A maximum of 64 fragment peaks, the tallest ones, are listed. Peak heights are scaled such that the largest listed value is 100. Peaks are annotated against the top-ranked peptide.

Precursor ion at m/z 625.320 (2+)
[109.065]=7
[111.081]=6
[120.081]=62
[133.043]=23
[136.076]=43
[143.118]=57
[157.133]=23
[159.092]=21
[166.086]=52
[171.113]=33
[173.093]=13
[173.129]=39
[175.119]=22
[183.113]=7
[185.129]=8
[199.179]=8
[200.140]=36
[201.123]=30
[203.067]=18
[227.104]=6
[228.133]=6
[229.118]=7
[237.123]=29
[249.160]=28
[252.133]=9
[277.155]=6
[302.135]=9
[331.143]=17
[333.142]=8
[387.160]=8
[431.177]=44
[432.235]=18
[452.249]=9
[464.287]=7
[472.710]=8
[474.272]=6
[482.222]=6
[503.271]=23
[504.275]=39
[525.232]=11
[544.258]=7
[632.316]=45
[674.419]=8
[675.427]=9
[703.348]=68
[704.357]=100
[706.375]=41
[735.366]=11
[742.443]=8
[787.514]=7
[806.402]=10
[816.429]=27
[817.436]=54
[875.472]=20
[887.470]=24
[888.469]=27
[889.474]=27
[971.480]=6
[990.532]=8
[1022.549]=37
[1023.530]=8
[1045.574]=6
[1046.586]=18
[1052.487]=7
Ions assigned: imm F at 120.081 | y1 at 166.086 | b2 at 203.067 | y2 at 237.123 | b3 at 302.135 | b4 at 431.177 | b5 at 544.258 | y7 at 706.375
Best hit: SDVEIPATVTAF, probability 0.99
Theoretical neutral mass: 1248.6238 Da
Backbone bonds with an ion: 6 of 11
Protein match: Gamma-adducin (Add3, Q62847)
Species: Rattus norvegicus
Cleavage: one end was not made by the enzyme
Order not shown by the fragments: S1-D2, P6-T10

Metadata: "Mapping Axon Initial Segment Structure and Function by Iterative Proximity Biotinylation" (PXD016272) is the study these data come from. Source organism: Rattus norvegicus. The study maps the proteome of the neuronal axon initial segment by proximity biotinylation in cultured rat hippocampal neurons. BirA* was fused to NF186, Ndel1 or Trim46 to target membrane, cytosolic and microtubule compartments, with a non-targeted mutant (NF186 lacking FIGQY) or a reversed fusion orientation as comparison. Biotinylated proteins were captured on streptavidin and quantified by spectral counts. Sample conditions: strain: Sprague-Dawley; material: primary hippocampal neurons; extract: streptavidin pull-down of biotinylated proteins. Protein cleavage by trypsin. Fragmentation method: HCD.